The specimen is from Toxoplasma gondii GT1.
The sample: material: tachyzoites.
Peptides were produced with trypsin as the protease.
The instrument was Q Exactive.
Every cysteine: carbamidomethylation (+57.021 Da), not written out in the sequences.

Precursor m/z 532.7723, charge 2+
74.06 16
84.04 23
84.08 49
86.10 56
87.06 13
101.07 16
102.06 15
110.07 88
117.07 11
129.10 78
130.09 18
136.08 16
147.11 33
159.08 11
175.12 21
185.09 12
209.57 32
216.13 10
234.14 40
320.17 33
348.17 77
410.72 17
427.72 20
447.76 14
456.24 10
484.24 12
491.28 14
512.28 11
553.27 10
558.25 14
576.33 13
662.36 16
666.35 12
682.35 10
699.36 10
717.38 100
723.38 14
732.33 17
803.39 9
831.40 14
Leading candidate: [Gln->pyro-Glu]-QVHPETGVSK (99%)
Modified residues: cyclisation to pyroglutamate on the N-terminus
Formula: C46H73N13O16
Theoretical neutral mass: 1063.5298 Da
Matched intensity: 69%
Cleavages seen: 6 of 9
Protein match: Histone H2B (TGGT1_209910, A0A125YMF4)
Residues: 44-53
Taxon: Toxoplasma gondii
Observed mass: 1063.530 Da
Residues the ladder does not order: Q1-V2, P4-E5, T6-G7
Fragment assignments:
74.06 → immonium T
84.04 → a1
84.08 → immonium K-NH3
101.07 → immonium Q
102.06 → immonium E
110.07 → immonium H
129.10 → y1-H2O
130.09 → y1-NH3
147.11 → y1
159.08 → int TG
216.13 → y2-H2O
234.14 → y2
320.17 → a3
348.17 → b3
427.72 → y8^2+
484.24 → int PETGV
491.28 → y5
699.36 → y7-H2O
717.38 → y7
732.33 → b7
831.40 → b8